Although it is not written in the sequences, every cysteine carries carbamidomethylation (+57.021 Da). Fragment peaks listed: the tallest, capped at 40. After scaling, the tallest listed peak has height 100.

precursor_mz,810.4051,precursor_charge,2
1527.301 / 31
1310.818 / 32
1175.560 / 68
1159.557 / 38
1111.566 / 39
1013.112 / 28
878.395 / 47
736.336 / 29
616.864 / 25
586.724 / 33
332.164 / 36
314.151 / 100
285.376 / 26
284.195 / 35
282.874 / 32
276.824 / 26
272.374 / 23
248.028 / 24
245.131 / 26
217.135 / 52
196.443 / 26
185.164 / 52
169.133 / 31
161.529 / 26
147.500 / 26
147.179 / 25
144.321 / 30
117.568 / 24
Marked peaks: 1175.560 -> y10, 245.131 -> b2, 332.164 -> b3, 1111.566 -> y10-CH4SO, 314.151 -> b3-H2O, 217.135 -> a2
Sequence: IMSIPEDEQIGM[+15.9949]LK (about even)
Observed mass: 1618.796 Da

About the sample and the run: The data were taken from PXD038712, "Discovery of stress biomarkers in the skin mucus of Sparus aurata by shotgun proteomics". This one is from Sparus aurata. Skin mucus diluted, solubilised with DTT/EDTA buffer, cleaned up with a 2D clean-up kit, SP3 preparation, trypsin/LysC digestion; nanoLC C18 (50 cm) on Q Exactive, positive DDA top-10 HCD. The sample: material: skin mucus; treatment: hypoxia. Proteins were proteolysed with trypsin. These spectra were measured on Q Exactive.